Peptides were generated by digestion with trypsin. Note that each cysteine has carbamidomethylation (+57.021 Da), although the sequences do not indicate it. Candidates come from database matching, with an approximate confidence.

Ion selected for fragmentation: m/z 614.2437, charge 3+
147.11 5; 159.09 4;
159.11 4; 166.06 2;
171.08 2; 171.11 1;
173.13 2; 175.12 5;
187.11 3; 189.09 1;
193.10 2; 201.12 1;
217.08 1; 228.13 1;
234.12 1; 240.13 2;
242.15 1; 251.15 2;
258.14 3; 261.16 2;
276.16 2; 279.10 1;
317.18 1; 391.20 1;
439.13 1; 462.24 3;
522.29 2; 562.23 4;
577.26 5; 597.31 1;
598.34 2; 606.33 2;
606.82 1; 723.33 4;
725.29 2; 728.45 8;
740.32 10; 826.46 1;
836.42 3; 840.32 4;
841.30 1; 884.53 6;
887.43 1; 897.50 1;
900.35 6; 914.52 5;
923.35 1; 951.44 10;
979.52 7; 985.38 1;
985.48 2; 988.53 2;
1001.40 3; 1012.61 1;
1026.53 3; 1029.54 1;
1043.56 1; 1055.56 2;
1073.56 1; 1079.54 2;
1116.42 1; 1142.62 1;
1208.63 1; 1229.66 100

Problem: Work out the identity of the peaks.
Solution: 147.11 [y1 +K] | 462.24 [y3 +WE] | 577.26 [y4 +D] | 740.32 [y5 +Y] | 900.35 [y6 +C] | 1001.40 [y7 +T] | 1116.42 [y8 +D] | 258.14 [b2 +KE] | 562.23 [b5 +SCG] | 725.29 [b6 +Y] | 840.32 [b7 +D] | 240.13 [b2-H2O] | 923.35 [b8-H2O] | 317.18 [a3] | 439.13 [CYD internal] | 159.09 [W immonium]

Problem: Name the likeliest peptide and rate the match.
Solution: KESCGYDTCYDWEK (99%)
Probably mixed in: FKDLGEENFK, charge 2, m/z 613.81; its peaks: 391.20 [b3] | 723.33 [y6] | 836.42 [y7] | 951.44 [y8] | 1079.54 [y9]